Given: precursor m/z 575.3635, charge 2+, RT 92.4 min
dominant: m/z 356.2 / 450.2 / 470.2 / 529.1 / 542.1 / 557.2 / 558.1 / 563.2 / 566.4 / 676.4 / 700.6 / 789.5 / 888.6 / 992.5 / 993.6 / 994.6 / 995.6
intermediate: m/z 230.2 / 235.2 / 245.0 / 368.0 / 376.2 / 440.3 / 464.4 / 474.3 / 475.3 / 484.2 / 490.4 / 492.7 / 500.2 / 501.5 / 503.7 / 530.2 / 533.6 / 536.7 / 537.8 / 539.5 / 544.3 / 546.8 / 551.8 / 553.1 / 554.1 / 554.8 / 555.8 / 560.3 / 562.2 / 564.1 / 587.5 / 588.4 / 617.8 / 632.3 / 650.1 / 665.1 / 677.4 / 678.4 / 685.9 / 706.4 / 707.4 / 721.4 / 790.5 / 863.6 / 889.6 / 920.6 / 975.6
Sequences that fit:
- [TMT6plex]-GYLIIVSR [confident]
Formula: C51[13C]4H93N12[15N]O13
Theoretical neutral mass: 1148.7120 Da
Mass error: +0.4 ppm
Share of listed intensity explained: 33%
Protein match: Vacuolar protein sorting-associated protein 11 homolog (VPS11, Q9H270)
Residues: 281-288
Organism: Homo sapiens
Residues the ladder does not order: none
Explained peaks:
b2+	450.2
y4+	474.3
b3+	563.2
b3+ M+1	564.1
prec-H2O++	566.4
y5+	587.5
b4+	676.4
b4+ M+1	677.4
b5+	789.5
b5+ M+1	790.5
y7+	863.6
b6+	888.6
b6+ M+1	889.6
b7+	975.6

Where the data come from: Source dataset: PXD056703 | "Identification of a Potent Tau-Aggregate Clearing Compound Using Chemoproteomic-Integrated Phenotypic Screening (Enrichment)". Origin (species): Homo sapiens. Experimental condition: strain: SH-SY5Y; material: cell lysate; extract: streptavidin enrichment of probe-labelled proteins. The digestion used trypsin. The spectra come from Orbitrap Fusion Lumos, and fragmentation was by CID. Fragment m/z values are accurate only to about 0.5.